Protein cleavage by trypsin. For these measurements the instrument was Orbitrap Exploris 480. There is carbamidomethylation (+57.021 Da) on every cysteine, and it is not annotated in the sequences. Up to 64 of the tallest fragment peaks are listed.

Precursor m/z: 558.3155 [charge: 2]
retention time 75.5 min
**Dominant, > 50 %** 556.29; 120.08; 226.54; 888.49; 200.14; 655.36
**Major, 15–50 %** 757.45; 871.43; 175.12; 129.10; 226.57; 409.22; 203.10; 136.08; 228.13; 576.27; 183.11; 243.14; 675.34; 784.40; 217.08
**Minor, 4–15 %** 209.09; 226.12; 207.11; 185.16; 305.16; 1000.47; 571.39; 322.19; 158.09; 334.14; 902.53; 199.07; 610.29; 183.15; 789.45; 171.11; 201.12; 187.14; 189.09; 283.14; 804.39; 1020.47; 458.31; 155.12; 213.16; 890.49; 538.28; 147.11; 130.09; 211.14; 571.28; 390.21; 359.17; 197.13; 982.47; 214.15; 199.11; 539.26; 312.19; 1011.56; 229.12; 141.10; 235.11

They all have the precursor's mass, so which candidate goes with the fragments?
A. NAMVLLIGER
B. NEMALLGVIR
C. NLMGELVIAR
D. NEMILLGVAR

C

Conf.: very high
Peak annotations: [(158.09, "y1-NH3"), (175.12, "y1"), (200.14, "a2"), (228.13, "b2"), (359.17, "b3"), (458.31, "y4"), (571.39, "y5"), (757.45, "y7"), (888.49, "y8")]